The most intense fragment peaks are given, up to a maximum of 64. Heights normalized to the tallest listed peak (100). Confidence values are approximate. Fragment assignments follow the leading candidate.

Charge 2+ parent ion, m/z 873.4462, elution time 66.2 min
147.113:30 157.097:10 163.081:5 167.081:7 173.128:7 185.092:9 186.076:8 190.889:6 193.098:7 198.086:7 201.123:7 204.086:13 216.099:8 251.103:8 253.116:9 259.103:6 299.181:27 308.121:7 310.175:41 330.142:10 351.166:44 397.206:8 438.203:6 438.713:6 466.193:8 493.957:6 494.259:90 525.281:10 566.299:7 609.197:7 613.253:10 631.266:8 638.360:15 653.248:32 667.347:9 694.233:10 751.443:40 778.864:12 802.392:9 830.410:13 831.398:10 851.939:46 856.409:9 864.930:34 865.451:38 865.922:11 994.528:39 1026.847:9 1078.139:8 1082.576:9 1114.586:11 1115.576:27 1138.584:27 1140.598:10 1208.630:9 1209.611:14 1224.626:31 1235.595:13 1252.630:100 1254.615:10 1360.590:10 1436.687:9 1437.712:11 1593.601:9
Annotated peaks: 147.113 [y1]; 310.175 [y2]; 397.206 [y3]; 494.259 [y4]; 299.181 [b2]; 525.281 [b4]; 638.360 [b5]; 751.443 [b6]; 994.528 [b8]; 1138.584 [b10]; 1252.630 [b11]; 1235.595 [b11-NH3]; 1224.626 [a11]; 864.930 [precursor-NH3(2+)]; 157.097 [internal-PS-CO]; 167.081 [internal-PS-H2O]; 185.092 [internal-PS]; 251.103 [internal-SY]; 259.103 [internal-SGN]
Match: (+43.01)-VRPEIINESGNPSYK, favoured, 70%

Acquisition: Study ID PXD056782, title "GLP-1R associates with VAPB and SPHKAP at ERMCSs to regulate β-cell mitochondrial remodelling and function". Derived from Rattus norvegicus. The study asks how the activated GLP-1 receptor in pancreatic beta cells links to mitochondrial remodelling. Anti-FLAG co-immunoprecipitates from rat INS-1 832/3 cells stably expressing SNAP/FLAG-tagged human GLP-1R were analysed by label-free LC-MS/MS to define receptor interactors under vehicle versus brief agonist stimulation. The protein sample was treated with trypsin for digestion. How were the spectra acquired? On Q Exactive, using HCD.